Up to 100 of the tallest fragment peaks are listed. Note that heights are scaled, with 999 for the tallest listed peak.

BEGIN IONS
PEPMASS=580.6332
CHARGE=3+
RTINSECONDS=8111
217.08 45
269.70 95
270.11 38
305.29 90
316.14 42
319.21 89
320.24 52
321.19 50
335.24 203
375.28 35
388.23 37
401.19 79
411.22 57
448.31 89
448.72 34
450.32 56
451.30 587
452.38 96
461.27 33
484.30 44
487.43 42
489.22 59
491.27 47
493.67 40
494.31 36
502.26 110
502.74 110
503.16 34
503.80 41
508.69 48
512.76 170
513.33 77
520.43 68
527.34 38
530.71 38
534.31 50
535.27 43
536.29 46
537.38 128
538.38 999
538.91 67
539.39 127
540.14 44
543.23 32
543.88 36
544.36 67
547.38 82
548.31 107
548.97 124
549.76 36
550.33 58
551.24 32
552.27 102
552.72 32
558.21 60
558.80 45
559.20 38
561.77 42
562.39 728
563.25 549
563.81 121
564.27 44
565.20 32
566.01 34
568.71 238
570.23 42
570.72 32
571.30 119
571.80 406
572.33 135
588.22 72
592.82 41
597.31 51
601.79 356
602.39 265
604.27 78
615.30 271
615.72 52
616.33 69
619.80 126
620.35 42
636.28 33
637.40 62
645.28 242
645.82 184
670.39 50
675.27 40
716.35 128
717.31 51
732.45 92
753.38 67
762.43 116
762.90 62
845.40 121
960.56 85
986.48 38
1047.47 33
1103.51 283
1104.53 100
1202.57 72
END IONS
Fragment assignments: y1 +K[TMTpro] 451.30, y2 +S 538.38, y2^2 269.70, y3 +V 637.40, y3^2 319.21, y5^2 +EE 448.31, y6^2 +E 512.76, y8^2 +LT 619.80, y9^2 +T 670.39, y11^2 +PS 762.43, b2 +TD 217.08, b4 +PS 401.19, b5 +T 502.26, b6 +L 615.30, b7 +T 716.35, b8 +E 845.40, b10 +EE 1103.51, b10^2 552.27, b11 +V 1202.57, b11^2 601.79, b12^2 +S 645.28, b6-H2O 597.31, y1 isotope 452.38, b7 isotope 717.31, b10 isotope 1104.53
ID: TDPSTLTEEEVSK[TMTpro], probability 99%
Molecular formula: C67[13C]7H123N15[15N]2O30
Calculated mass: 1738.8797 Da
Share of listed intensity explained: 41%
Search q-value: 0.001
Protein: Monofunctional C1-tetrahydrofolate synthase, mitochondrial (MTHFD1L, Q6UB35)
Location: 548-560

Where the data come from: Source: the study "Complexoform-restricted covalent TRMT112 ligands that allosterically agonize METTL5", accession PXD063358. The sample was sourced from Homo sapiens. Sample conditions: strain: Ramos; material: cells; extract: streptavidin enrichment of probe-labelled proteins (protein-directed ABPP); method: TMT multiplex, MS3, Orbitrap; multiplexed conditions: DMSO or competitors FWG-1A, FWG-1B, FWG-2A, FWG-2B (50 µM, 3 h) followed by alkyne probes FWG-3A, FWG-3B, FWG-4A, FWG-4B (10 µM, 1 h); fraction: 02. Peptides were generated by digestion with trypsin. Note that fragmentation was by CID. Fragment masses are of low resolution, good to about 0.5 m/z.